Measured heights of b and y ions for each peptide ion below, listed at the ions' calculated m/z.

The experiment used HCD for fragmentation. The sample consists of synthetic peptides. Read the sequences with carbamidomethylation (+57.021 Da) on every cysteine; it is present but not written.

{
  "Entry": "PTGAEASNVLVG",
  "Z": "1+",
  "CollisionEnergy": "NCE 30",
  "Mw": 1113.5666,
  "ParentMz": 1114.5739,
  "peakList": [[199.108, 8, "b2"], [256.129, 10, "b3"], [327.166, 27, "b4"], [456.209, 61, "b5"], [527.246, 60, "b6"], [614.278, 30, "b7"], [728.321, 60, "b8"], [827.389, 100, "b9"], [940.473, 43, "b10"], [1039.542, 16, "b11"]]
}

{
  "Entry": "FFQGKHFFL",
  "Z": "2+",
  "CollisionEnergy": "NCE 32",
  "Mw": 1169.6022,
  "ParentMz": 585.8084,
  "peakList": [[279.170, 76, "y2"], [295.144, 77, "b2"], [373.193, 28, "b6++"], [446.727, 49, "b7++"], [512.274, 78, "y8++"], [520.261, 47, "b8++"], [563.298, 48, "y4"], [745.378, 74, "b6"], [748.414, 94, "y6"], [876.473, 100, "y7"], [892.446, 83, "b7"], [1023.541, 52, "y8"]]
}

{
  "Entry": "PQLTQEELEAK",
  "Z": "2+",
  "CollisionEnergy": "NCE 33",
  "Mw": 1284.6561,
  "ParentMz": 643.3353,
  "peakList": [[147.113, 13, "y1"], [218.150, 31, "y2"], [226.119, 100, "b2"], [339.203, 22, "b3"], [347.193, 9, "y3"], [440.250, 5, "b4"], [460.277, 12, "y4"], [474.238, 1, "y8++"], [568.309, 4, "b5"], [589.319, 9, "y5"], [594.809, 2, "y10++"], [697.352, 5, "b6"], [718.362, 11, "y6"], [826.394, 8, "b7"], [846.420, 9, "y7"], [939.478, 3, "b8"], [947.468, 34, "y8"], [1060.552, 44, "y9"], [1068.521, 3, "b9"], [1188.611, 8, "y10"]]
}

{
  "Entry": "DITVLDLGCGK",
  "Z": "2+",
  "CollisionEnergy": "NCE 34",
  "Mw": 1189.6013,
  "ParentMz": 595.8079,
  "peakList": [[147.113, 2, "y1"], [204.134, 12, "y2"], [229.118, 48, "b2"], [330.166, 29, "b3"], [364.165, 22, "y3"], [381.694, 1, "y7++"], [421.186, 47, "y4"], [429.234, 10, "b4"], [534.270, 55, "y5"], [542.318, 2, "b5"], [649.297, 55, "y6"], [762.381, 100, "y7"], [861.450, 31, "y8"], [962.498, 49, "y9"]]
}

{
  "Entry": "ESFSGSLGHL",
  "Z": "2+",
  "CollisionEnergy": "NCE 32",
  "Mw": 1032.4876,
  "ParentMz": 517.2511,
  "peakList": [[132.102, 2, "y1"], [217.082, 14, "b2"], [269.161, 44, "y2"], [326.182, 45, "y3"], [335.680, 1, "y7++"], [364.150, 2, "b3"], [409.214, 3, "y8++"], [439.266, 21, "y4"], [526.298, 23, "y5"], [583.320, 76, "y6"], [670.352, 100, "y7"], [817.420, 25, "y8"], [904.452, 6, "y9"]]
}

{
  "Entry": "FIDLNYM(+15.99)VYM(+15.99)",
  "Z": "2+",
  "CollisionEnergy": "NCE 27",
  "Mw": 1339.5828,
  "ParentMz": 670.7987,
  "peakList": [[166.053, 100, "y1"], [261.160, 20, "b2"], [329.117, 91, "y2"], [376.187, 31, "b3"], [428.185, 15, "y3"], [489.271, 3, "b4"], [575.220, 19, "y4"], [603.314, 8, "b5"], [738.284, 9, "y5"], [766.377, 11, "b6"], [852.327, 7, "y6"], [913.412, 15, "b7"], [965.411, 2, "y7"], [1012.481, 17, "b8"], [1080.438, 3, "y8"], [1175.544, 4, "b9"]]
}

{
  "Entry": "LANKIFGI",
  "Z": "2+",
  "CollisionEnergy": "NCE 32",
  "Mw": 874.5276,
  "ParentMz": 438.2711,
  "peakList": [[132.102, 45, "y1"], [185.128, 63, "b2"], [189.123, 42, "y2"], [299.171, 7, "b3"], [336.192, 16, "y3"], [427.266, 100, "b4"], [449.276, 7, "y4"], [540.350, 15, "b5"], [577.371, 22, "y5"], [687.419, 12, "b6"], [691.414, 62, "y6"], [744.440, 23, "b7"], [762.451, 73, "y7"]]
}

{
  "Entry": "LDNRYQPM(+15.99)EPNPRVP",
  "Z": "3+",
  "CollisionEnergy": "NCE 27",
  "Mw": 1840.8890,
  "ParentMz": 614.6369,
  "peakList": [[116.071, 12, "y1"], [215.139, 3, "y2"], [229.118, 6, "b2"], [234.650, 2, "y4++"], [340.198, 40, "y6++"], [395.696, 15, "b6++"], [444.222, 15, "b7++"], [468.293, 28, "y4"], [499.262, 6, "b4"], [517.740, 31, "b8++"], [526.763, 77, "y9++"], [582.261, 20, "b9++"], [582.336, 4, "y5"], [662.326, 8, "b5"], [679.389, 100, "y6"], [687.809, 2, "b11++"], [750.375, 2, "y12++"], [790.384, 91, "b6"], [807.396, 14, "y13++"], [808.431, 22, "y7"], [814.386, 7, "b13++"], [863.920, 11, "b14++"], [864.910, 18, "y14++"], [955.467, 5, "y8"], [1034.472, 4, "b8"], [1052.519, 14, "y9"], [1163.515, 15, "b9"]]
}